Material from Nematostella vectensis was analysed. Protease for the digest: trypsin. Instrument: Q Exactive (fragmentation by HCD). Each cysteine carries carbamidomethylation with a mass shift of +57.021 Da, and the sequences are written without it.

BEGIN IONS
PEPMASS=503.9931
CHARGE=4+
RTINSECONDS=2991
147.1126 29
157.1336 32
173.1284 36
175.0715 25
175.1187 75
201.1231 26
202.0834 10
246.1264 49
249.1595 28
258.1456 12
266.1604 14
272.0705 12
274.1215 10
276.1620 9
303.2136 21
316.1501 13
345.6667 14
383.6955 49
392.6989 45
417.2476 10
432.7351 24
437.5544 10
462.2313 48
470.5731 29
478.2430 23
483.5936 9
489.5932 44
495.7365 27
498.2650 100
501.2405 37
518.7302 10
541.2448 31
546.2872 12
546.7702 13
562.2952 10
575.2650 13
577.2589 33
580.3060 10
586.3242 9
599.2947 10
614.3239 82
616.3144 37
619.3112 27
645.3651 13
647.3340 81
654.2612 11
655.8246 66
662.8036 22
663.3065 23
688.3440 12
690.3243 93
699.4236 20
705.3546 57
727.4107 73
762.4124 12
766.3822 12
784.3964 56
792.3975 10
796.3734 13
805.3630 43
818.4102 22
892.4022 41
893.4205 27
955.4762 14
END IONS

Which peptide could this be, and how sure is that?
1. DSQCIVFAHHKPMGTER (secure)

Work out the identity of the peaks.
175.0715 = a(2), 175.1187 = y(1), 345.6667 = y(6)^2, 437.5544 = y(11)^3, 462.2313 = y(4), 470.5731 = y(12)^3, 478.2430 = y(8)^2, 546.7702 = y(9)^2, 575.2650 = y(5)-H2O, 655.8246 = y(11)^2, 690.3243 = y(6), 705.3546 = y(12)^2, 818.4102 = y(7), 955.4762 = y(8)

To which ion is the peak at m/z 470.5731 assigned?
That peak, m/z 470.5731, is y(12)^3: the last 12 residues (VFAHHKPMGTER), charge 3+.

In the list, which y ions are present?
y1, y4, y6, y7, y8, y9, y11 and y12.

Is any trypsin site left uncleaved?
No missed sites.